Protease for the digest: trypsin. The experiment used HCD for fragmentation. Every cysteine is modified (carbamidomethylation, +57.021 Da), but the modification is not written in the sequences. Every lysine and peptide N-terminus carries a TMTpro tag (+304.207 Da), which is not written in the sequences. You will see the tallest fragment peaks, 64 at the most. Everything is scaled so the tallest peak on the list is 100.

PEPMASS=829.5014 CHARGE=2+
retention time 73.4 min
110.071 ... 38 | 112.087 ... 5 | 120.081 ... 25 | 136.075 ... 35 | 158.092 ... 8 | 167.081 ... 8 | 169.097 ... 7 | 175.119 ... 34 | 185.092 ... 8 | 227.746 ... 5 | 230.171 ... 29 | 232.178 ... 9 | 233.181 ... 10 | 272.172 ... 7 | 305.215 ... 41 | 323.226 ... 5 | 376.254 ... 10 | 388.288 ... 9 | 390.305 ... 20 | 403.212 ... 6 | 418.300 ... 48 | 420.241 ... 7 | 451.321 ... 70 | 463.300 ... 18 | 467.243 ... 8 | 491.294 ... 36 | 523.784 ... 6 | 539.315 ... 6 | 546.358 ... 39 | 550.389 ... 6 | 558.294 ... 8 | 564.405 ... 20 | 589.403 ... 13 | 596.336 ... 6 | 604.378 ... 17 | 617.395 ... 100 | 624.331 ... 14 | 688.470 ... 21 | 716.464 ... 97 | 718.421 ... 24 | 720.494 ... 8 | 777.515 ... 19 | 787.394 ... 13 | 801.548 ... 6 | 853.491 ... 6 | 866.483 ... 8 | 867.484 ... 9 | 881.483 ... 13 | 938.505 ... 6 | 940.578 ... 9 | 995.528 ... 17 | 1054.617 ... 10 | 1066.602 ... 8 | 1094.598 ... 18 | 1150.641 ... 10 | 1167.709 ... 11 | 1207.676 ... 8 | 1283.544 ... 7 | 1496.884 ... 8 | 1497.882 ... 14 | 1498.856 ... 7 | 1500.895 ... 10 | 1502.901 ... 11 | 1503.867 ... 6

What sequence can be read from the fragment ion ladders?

The precursor m/z of 829.5014 at charge 2+ translates to a neutral mass of 1656.988 Da.

The y series is read from the C-terminus and starts from water plus a proton (19.018):
y1 451.321: +432.303 = K(+304.21)
y2 564.405: +113.084 = L/I
y? 720.494: +156.089 = perhaps R, or G + V (order unknown)
y? 777.515: +57.021 = G
y? 940.578: +163.063 = Y
y? 1054.617: +114.039 = N
y? 1167.709: +113.092 = L/I
Mass difference, last y ion to MH+: 490.29 = W with the terminal +304.21

b series read N-terminus first; origin at a proton (1.007):
b1 491.294: +490.287 = W with the terminal +304.21
b2 604.378: +113.084 = L/I
b3 718.421: +114.043 = N
b4 881.483: +163.062 = Y
b5 938.505: +57.022 = G
b6 995.528: +57.023 = G
b7 1094.598: +99.070 = V
b8 1207.676: +113.078 = L/I
Whole peptide (MH+, less water) minus the last b ion: 432.31 = K(+304.21)

WLNYGGVIK matches; calculated mass 1656.985 Da. The masses do not tell L from I, so that choice is not read from the ladders.

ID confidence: 0.99
Ions assigned: 451.321: y1, 564.405: y2, 720.494: y4, 777.515: y5, 940.578: y6, 1054.617: y7, 1167.709: y8, 491.294: b1, 604.378: b2, 718.421: b3, 881.483: b4, 938.505: b5, 995.528: b6, 1094.598: b7, 1207.676: b8, 463.300: a1, 853.491: a4, 1066.602: a7, 136.075: immonium Y, 305.215: whole tag